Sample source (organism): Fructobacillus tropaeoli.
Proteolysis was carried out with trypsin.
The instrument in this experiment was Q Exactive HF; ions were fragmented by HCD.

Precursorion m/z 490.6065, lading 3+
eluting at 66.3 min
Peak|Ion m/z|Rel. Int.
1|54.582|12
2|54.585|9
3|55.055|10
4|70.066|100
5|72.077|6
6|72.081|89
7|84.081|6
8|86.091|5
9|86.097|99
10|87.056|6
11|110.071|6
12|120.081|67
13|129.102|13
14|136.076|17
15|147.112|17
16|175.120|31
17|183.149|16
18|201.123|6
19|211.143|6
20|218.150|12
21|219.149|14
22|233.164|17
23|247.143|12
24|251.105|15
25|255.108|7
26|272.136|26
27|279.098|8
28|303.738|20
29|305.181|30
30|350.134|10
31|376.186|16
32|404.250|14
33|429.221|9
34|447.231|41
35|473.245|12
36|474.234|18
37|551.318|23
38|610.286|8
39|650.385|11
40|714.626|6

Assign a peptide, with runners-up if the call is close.
#1 FLDYAPIVFVSAK (0.99)

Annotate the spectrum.
70.07 Imm-P; 72.08 Imm-V; 84.08 Imm-K-NH3; 86.10 Imm-L/I; 120.08 Imm-F; 129.10 y1-H2O; 136.08 Imm-Y; 147.11 y1; 183.15 PI-CO internal; 201.12 y2-NH3; 211.14 PI internal; 218.15 y2; 219.15 VF-CO internal; 233.16 a2; 247.14 VF internal; 251.11 DY-CO internal; 279.10 DY internal; 305.18 y3; 350.13 DYA internal; 376.19 b3; 404.25 y4; 551.32 y5; 610.29 b5; 650.39 y6